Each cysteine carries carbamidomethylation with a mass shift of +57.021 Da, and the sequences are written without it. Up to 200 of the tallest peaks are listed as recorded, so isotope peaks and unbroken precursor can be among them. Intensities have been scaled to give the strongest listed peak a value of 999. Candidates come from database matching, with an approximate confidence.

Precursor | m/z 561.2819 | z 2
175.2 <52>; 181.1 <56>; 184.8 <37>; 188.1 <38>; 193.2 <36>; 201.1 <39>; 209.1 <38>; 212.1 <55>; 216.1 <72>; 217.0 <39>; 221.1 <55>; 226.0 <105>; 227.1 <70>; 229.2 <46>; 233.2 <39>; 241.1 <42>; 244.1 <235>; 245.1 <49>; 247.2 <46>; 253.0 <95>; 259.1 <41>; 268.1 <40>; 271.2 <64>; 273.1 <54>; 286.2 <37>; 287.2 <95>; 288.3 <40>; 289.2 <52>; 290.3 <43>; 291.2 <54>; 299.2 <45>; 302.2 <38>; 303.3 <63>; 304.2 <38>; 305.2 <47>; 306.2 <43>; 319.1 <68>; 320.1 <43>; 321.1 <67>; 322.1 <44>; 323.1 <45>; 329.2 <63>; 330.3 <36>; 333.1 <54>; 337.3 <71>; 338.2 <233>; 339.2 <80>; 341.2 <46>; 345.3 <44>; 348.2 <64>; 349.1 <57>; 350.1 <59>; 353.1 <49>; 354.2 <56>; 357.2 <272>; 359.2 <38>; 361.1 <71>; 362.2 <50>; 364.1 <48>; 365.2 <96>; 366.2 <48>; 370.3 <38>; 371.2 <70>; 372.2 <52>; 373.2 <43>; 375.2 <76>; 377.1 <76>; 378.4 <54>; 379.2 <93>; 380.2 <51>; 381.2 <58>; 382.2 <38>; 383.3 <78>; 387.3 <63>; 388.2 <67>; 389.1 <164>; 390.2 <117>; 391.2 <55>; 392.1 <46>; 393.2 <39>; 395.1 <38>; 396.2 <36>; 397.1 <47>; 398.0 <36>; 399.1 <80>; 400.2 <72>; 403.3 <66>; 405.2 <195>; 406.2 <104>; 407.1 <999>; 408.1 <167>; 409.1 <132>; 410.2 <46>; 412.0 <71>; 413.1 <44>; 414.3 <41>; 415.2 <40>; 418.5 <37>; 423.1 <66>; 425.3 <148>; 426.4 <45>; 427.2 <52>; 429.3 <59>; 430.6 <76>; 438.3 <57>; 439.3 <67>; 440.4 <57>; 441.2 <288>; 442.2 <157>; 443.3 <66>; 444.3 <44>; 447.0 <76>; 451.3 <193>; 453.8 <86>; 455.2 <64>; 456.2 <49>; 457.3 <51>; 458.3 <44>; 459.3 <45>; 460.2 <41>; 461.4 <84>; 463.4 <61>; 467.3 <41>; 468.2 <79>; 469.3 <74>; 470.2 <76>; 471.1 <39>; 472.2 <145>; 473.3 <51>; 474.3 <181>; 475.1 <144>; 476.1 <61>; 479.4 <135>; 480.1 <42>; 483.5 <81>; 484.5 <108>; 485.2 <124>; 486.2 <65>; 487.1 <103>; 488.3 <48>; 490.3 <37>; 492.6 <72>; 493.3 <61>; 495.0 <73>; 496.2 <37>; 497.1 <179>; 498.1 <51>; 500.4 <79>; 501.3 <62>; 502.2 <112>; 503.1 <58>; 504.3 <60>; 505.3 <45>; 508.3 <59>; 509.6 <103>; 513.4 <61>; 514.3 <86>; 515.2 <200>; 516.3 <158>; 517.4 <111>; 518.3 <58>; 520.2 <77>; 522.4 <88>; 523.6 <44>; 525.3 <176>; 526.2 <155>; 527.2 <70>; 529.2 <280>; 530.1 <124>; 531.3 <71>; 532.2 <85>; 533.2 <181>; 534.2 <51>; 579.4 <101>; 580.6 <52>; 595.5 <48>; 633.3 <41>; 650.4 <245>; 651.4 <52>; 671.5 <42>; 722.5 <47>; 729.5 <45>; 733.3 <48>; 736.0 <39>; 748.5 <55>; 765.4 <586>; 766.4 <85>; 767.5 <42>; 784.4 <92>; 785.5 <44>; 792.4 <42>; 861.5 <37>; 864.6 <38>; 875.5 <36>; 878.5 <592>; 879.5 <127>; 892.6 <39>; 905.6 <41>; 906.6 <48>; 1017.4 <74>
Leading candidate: NELDAQIYR (prob. 99%)
Mods: none
Mass error: -1.8 ppm
Matched intensity: 21%
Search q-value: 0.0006
Neutral mass: 1120.549 Da
Peak assignments:
878.5,y7
765.4,y6
357.2,b3
650.4,y5
244.1,b2
338.2,y2
451.3,y3
525.3,b5-H2O
472.2,b4
879.5,y7 isotope
226.0,b2-H2O
579.4,y4
784.4,b7
216.1,a2
455.2,b4-NH3
329.2,a3
651.4,y5 isotope
175.2,y1
473.3,b4 isotope
785.5,b7 isotope

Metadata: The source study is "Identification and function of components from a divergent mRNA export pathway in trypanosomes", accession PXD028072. The sample was prepared from Trypanosoma cruzi Dm28c. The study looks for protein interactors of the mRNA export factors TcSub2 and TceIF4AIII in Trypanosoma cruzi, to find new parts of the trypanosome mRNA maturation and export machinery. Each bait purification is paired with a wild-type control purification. The sample: strain: Dm28c; treatment: pull-down bait TceIF4AIII. Protease used: trypsin. Source instrument: LTQ Orbitrap XL ETD. Fragment m/z values are accurate only to about 0.5.